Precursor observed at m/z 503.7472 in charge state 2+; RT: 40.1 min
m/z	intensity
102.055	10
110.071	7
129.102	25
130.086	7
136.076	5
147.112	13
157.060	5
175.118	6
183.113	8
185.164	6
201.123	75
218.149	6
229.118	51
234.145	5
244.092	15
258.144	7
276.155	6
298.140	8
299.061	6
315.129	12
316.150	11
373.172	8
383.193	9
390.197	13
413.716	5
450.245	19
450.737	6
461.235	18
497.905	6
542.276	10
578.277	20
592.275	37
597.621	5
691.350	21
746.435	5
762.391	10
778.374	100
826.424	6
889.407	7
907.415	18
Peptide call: VESVMANEK
Conf.: secure
Lower-ranked matches: none in contention
Elemental formula: C41H71N11O16S
Calculated mass: 1005.4801 Da
Intensity explained: 71%
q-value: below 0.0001
Source protein: Pyruvate:ferredoxin (Flavodoxin) oxidoreductase (nifJ, A0ABV1D9L2)
Taxon: Enterocloster hominis
Measured neutral mass: 1005.480 Da
Order taken from the database: none
Ions assigned:
* 102.06 = imm(E)
* 129.10 = y1-18
* 130.09 = y1-17
* 147.11 = y1
* 201.12 = a2
* 229.12 = b2
* 244.09 = internal NE
* 258.14 = y2-18
* 276.16 = y2
* 298.14 = b3-18
* 315.13 = internal ANE
* 316.15 = b3
* 373.17 = y3-17
* 390.20 = y3
* 461.24 = y4
* 592.28 = y5
* 778.37 = y7
* 889.41 = y8-18
* 907.42 = y8

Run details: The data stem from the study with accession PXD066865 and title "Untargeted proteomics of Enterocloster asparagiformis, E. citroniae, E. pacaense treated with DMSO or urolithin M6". Experimental condition: material: cell lysate; treatment: vehicle (DMSO); time: 4 h. The protein sample was treated with trypsin for digestion. What were the spectra measured on? Orbitrap Fusion.